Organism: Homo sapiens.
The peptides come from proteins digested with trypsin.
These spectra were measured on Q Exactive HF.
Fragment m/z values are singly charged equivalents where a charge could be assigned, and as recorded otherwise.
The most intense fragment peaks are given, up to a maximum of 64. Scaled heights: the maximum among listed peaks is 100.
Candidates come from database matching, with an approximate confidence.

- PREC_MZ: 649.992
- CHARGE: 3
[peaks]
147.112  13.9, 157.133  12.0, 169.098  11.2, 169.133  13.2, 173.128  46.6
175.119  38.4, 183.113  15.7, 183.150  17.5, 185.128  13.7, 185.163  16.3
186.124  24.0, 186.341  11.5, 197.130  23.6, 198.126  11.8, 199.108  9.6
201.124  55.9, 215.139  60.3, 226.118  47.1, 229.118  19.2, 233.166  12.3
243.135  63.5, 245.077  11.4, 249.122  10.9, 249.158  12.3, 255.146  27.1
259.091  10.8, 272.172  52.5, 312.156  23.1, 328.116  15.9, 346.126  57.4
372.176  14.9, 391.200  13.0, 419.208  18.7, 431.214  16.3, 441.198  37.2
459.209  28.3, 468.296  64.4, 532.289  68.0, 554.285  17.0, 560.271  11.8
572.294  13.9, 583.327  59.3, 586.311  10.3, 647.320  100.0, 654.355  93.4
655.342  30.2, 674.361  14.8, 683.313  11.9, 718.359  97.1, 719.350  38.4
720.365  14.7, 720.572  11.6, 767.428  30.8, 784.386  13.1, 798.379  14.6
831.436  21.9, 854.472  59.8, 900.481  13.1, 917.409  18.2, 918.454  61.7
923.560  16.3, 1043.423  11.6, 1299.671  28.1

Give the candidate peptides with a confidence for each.
IEESITEDLSLADLM(ox)PR [99%]

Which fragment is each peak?
internal-LA-28 157.133
internal-SI-28 173.128
y1 175.119
internal-SI-18 183.113
internal-LA 185.128
internal-SI 201.124
a2 215.139
internal-DL 229.118
b2 243.135
internal-ED 245.077
y2-17 255.146
internal-EE 259.091
y2 272.172
internal-EES-18 328.116
internal-EES 346.126
b3 372.176
y3 419.208
a4 431.214
b4-18 441.198
b4 459.209
y4-64 468.296
y4 532.289
b5-18 554.285
b5 572.294
y5 647.320
y6-64 654.355
y6 718.359
y7 831.436
y8-64 854.472
b8 917.409

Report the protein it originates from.
Exosome RNA helicase MTR4 (MTREX, P42285), residues 82 to 98.